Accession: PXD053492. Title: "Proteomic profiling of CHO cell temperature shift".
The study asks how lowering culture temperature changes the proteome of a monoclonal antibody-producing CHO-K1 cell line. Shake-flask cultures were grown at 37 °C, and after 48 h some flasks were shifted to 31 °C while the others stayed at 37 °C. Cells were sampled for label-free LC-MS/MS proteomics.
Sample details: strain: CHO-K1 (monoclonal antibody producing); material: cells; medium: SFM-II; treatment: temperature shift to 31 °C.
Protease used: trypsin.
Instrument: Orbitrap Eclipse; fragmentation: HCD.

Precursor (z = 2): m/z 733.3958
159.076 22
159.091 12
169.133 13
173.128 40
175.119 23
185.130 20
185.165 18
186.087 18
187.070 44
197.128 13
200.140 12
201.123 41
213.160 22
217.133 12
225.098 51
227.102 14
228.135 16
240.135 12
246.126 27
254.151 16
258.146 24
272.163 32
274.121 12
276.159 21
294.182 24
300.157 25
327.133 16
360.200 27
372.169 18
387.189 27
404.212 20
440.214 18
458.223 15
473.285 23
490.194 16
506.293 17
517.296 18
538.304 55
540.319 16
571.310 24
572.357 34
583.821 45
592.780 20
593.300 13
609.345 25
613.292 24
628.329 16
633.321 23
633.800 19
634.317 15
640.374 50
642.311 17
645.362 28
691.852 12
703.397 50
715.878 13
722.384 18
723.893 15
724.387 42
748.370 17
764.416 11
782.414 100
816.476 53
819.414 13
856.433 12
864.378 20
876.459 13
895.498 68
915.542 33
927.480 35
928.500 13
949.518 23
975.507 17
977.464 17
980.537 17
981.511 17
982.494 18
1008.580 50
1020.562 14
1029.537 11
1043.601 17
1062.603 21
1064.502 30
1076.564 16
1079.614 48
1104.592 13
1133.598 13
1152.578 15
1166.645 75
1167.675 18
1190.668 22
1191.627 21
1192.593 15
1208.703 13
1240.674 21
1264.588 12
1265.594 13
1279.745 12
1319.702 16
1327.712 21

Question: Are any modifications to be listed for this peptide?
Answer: The answer is no.

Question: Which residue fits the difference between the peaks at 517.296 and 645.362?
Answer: The observed gap, 128.066, agrees with the residue mass of glutamine (Q), 128.059.

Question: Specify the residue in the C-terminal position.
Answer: That is lysine (K).

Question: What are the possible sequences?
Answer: GELSALLHQLQEK, fairly high, 90%

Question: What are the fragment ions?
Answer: 276.16: y2, 404.21: y3, 517.30: y4, 645.36: y5, 782.41: y6, 895.50: y7, 1008.58: y8, 1079.61: y9, 540.32: y9 2+, 1166.65: y10, 583.82: y10 2+, 1279.75: y11, 640.37: y11 2+, 187.07: b2, 300.16: b3, 387.19: b4, 458.22: b5, 571.31: b6, 949.52: b9, 1062.60: b10, 1190.67: b11, 1319.70: b12, 258.15: y2-H2O, 628.33: y5-NH3, 764.42: y6-H2O, 440.21: b5-H2O, 159.08: a2, 272.16: a3, 724.39: p-H2O 2+

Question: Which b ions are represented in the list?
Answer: b2, b3, b4, b5, b6, b9, b10, b11 and b12.

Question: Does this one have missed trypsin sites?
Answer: Zero.